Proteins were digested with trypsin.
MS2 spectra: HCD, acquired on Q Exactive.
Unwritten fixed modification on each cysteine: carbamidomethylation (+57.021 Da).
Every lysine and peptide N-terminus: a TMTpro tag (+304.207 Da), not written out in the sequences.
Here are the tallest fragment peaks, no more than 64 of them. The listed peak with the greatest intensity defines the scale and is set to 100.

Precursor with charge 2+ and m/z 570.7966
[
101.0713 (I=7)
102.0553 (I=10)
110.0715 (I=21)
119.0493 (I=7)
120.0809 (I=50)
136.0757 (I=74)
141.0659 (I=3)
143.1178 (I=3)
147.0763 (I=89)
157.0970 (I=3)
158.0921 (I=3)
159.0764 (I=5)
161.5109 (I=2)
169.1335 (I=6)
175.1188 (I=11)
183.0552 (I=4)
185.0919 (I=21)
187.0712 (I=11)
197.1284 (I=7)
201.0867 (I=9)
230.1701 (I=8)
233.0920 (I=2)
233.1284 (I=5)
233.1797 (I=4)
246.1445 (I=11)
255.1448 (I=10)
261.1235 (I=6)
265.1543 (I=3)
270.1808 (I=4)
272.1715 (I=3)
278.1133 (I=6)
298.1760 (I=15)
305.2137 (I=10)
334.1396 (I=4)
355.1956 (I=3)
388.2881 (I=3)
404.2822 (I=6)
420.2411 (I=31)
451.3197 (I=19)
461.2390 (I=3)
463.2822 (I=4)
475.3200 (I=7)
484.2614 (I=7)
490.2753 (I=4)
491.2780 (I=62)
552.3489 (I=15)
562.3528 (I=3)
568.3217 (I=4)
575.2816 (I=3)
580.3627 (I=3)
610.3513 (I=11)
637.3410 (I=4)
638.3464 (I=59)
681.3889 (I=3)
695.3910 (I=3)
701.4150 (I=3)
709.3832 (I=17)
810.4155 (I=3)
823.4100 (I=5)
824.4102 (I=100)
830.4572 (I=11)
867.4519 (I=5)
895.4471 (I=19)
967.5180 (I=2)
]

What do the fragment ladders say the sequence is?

Neutral precursor mass: 1139.579 Da, from m/z 570.7966 at charge 2+.

Reading the b ions from the N-terminus, with a proton (1.007) as the start:
b1 420.2411: +419.2338 = D with the terminal +304.21
b2 491.2780: +71.0369 = A
b3 638.3464: +147.0684 = F
b4 709.3832: +71.0368 = A
b5 824.4102: +115.0270 = D
b6 895.4471: +71.0369 = A
Last b -> MH+ - H2O (whole peptide): 227.13 = a gap that could be A + R, or L/I + N, or Q + V

Reading, N- to C-terminus: DAFADA(227.13 Da) (unresolved stretches are given as masses).

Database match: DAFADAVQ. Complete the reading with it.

- VQ: calculated 227.127, observed 227.13
The peptide's calculated mass is 1139.578 Da.

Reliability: confident
Ions assigned: b5 = 824.41, y1 = 147.08, b2 = 491.28, b3 = 638.35, Imm-F = 120.08, b1 = 420.24, b6 = 895.45, b4 = 709.38, AD internal = 187.07, a3 = 610.35, y2 = 246.14, whole tag = 305.21, Imm-Q = 101.07, AD-CO internal = 159.08, a6 = 867.45, a2 = 463.28, FAD internal = 334.14, a4 = 681.39